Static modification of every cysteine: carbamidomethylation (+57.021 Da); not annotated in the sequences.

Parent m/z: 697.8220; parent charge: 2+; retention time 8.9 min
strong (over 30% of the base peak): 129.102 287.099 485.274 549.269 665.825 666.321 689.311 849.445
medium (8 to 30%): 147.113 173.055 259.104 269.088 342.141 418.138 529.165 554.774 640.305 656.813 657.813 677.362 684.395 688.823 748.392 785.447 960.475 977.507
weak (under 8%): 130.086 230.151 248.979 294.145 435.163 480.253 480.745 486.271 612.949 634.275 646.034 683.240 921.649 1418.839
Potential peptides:
1) DGNMQTAKPSAM(ox)K - 99%
Mods: oxidation on M12; Formula: C55H95N17O21S2; Bonds covered: 10 of 12; Source protein: DNA ligase 3 (LIG3, P49916); Protein's organism: Homo sapiens
Peak assignments:
129.102  y1-H2O
130.086  y1-NH3
147.113  y1
173.055  b2
230.151  y2-CH4SO
259.104  a3
269.088  b3-H2O
287.099  b3
294.145  y2
418.138  b4
480.253  y9-H2O^2
480.745  y9-NH3^2
529.165  b5-NH3
549.269  y5
554.774  y10^2
640.305  y12^2
665.825  precursor-CH4SO^2
666.321  precursor-CH4SO^2 iso1
677.362  y6
688.823  precursor-H2O^2
689.311  precursor-NH3^2
748.392  y7
785.447  y8-CH4SO
849.445  y8
960.475  y9-NH3
977.507  y9

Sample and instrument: The analysed material came from Homo sapiens. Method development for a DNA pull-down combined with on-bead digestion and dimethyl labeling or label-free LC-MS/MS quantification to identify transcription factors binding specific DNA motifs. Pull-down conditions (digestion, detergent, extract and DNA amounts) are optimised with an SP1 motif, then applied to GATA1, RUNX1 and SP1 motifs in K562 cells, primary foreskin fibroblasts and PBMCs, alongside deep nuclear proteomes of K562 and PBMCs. Recorded for this sample: method: label-free. For digestion, trypsin was used. The technique used to fragment the peptides was HCD.